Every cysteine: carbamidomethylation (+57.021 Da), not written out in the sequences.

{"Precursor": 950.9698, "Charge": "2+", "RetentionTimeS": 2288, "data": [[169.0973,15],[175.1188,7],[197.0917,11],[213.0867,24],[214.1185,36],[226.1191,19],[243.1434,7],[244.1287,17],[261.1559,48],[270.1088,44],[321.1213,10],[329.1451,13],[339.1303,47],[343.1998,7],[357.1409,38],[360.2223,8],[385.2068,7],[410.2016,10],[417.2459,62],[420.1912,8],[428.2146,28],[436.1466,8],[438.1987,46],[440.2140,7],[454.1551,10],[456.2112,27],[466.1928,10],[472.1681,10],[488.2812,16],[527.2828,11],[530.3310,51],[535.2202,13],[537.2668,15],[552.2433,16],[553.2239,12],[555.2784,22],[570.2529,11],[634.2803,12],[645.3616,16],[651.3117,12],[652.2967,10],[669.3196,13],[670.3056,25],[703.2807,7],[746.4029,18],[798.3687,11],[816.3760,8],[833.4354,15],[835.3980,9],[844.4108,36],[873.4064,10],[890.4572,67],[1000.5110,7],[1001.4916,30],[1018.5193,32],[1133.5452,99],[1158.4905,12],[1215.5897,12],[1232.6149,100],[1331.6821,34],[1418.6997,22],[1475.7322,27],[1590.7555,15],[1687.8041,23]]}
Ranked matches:
1. VNPDGSVVDQGSTN(deam)LGVNK | 99%
PTMs: deamidation on N14
Molecular formula: C78H129N23O32
Monoisotopic mass: 1899.9174 Da
Precursor mass error: +4.0 ppm
Matched intensity: 74%
Bond coverage: 16 of 18
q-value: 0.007
Observed mass: 1899.925 Da
Annotation: 1232.61 is y12, 1133.55 is y11, 890.46 is y9, 417.25 is y4, 530.33 is y5, 261.16 is y2, 270.11 is int(PDG), 357.14 is int(PDGS), 844.41 is y17(2+), 214.12 is b2, 1331.68 is y13, 1018.52 is y10, 1001.49 is y10-NH3, 1475.73 is y15, 456.21 is int(PDGSV), 213.09 is int(PD), 1687.80 is y17, 555.28 is int(PDGSVV), 1418.70 is y14, 746.40 is y7, 244.13 is y2-NH3, 552.24 is b6-H2O, 645.36 is y6, 1590.76 is y16, 833.44 is y8, 669.32 is b7, 553.22 is b6-NH3, 651.31 is b7-H2O, 1215.59 is y12-NH3, 197.09 is b2-NH3, 570.25 is b6, 466.19 is b5-NH3, 652.30 is b7-NH3, 835.40 is y17-H2O(2+), 360.22 is y3, 385.21 is int(N(deam)LGV), 1000.51 is y10-H2O, 343.20 is y3-NH3, 243.14 is y2-H2O

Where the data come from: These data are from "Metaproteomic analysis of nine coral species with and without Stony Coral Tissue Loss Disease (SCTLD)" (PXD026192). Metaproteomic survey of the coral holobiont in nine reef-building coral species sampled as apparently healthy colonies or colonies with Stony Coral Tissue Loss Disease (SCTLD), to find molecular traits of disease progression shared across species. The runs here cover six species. Peptides were generated by digestion with trypsin. Instrument used: Orbitrap Fusion Lumos.